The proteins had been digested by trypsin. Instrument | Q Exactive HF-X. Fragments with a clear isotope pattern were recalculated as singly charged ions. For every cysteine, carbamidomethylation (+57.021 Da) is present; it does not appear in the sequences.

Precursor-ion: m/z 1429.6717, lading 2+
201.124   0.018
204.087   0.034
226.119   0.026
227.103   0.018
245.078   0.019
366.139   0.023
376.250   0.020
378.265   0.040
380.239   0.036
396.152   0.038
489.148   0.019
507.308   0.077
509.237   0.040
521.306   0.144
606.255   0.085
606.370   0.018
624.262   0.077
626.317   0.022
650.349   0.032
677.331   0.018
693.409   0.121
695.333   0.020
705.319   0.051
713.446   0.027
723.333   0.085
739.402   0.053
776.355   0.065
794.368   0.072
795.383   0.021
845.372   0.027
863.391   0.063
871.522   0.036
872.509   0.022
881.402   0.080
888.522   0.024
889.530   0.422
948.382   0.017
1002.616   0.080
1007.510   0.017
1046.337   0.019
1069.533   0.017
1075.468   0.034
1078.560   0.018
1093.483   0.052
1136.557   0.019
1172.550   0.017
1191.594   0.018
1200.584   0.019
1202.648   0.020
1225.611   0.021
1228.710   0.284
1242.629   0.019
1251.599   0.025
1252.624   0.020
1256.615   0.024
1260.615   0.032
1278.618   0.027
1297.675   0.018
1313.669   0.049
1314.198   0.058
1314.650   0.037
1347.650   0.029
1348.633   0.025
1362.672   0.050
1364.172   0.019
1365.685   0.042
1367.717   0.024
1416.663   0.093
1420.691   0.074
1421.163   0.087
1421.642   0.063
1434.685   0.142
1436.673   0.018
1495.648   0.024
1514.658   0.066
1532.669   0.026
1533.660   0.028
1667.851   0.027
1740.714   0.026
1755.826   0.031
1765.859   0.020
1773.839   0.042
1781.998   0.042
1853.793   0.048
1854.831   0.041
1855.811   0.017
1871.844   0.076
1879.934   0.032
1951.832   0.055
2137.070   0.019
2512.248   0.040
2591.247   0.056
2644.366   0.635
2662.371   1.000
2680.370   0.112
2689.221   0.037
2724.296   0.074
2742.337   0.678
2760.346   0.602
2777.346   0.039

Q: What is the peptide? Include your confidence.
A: EEHLDVASPDK[Label:2H(4)]AS[Phospho]S[Phospho]PELPVSVENIK[Label:2H(4)] [99%]

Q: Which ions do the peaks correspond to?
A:
* 378.265 = y(3)
* 507.308 = y(4)
* 693.409 = y(6)
* 889.530 = y(8)
* 1002.616 = y(9)
* 1228.710 = y(11)
* 1765.859 = y(15)
* 396.152 = b(3)
* 509.237 = b(4)
* 624.262 = b(5)
* 723.333 = b(6)
* 794.368 = b(7)
* 881.402 = b(8)
* 1093.483 = b(10)
* 1225.611 = b(11)
* 871.522 = y(8)-H2O
* 872.509 = y(8)-NH3
* 606.255 = b(5)-H2O
* 705.319 = b(6)-H2O
* 776.355 = b(7)-H2O
* 863.391 = b(8)-H2O
* 1075.468 = b(10)-H2O
* 1278.618 = b(12)-H2O
* 1532.669 = b(14)-H3PO4
* 1871.844 = b(17)-H3PO4
* 695.333 = a(6)
* 1421.163 = p-NH3^2+
* 626.317 = internal PVSVEN
* 1533.660 = b(14)-H3PO4 M+1

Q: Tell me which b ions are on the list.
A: b3, b4, b5, b6, b7, b8, b10 and b11.

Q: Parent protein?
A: Lethal(3)malignant brain tumor-like protein 2 (L3MBTL2, Q969R5), residues 676 to 700.